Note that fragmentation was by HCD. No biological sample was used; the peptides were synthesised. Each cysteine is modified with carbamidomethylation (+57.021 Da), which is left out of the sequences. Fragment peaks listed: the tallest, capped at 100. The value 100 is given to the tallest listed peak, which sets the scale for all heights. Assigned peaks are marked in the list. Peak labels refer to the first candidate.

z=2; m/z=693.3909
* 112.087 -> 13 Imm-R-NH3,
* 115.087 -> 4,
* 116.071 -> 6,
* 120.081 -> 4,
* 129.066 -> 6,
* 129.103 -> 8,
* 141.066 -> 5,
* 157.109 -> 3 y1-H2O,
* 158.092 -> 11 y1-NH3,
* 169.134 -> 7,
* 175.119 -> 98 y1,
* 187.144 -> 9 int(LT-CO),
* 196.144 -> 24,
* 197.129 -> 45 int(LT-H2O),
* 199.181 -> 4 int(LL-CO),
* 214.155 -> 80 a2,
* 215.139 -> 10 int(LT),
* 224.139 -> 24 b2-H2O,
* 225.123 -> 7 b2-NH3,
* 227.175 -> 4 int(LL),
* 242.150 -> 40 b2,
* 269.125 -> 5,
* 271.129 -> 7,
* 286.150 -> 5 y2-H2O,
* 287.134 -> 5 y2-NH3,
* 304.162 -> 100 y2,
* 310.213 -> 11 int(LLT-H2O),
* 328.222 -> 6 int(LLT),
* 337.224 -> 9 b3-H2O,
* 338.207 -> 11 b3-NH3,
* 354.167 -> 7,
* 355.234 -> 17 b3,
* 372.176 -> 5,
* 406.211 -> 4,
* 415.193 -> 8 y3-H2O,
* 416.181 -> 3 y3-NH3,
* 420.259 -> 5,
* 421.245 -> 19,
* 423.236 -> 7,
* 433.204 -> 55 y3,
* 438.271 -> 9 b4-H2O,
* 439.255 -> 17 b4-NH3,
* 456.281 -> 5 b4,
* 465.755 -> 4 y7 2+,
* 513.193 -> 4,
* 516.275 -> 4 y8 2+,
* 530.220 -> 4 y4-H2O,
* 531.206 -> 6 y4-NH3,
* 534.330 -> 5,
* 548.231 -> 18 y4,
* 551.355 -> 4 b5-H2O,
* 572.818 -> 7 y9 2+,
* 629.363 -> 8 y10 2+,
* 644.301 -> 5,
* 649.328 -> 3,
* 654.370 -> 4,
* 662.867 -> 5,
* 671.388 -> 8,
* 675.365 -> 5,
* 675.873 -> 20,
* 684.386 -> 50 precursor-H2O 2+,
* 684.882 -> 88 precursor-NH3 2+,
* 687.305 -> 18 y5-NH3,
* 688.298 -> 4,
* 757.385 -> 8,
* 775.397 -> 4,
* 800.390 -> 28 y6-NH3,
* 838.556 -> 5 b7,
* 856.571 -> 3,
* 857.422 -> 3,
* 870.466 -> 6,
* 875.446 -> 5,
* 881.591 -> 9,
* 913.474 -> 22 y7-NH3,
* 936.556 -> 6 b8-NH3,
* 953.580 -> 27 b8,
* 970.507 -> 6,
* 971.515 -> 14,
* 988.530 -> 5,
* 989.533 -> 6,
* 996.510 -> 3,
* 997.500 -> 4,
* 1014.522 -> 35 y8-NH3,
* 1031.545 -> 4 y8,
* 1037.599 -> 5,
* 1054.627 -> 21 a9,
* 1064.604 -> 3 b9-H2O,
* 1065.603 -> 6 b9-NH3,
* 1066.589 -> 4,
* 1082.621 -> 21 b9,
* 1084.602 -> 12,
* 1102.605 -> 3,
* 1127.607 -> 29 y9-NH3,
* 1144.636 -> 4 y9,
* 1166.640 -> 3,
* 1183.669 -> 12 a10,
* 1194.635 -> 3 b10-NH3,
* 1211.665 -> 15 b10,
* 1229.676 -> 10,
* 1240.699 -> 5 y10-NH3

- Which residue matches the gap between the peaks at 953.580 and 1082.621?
  The gap amounts to 129.041; the matching residue is glutamate (E) at residue mass 129.043.

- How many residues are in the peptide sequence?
  Length: 11 residues.

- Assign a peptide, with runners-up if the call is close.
  QLLTLLRDEER
Certainty: confident

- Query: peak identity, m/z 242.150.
  That's b2 at m/z 242.150, in other words the first 2 residues (QL), charge 1+.

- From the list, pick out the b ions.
  b2, b3, b4, b7, b8, b9 and b10.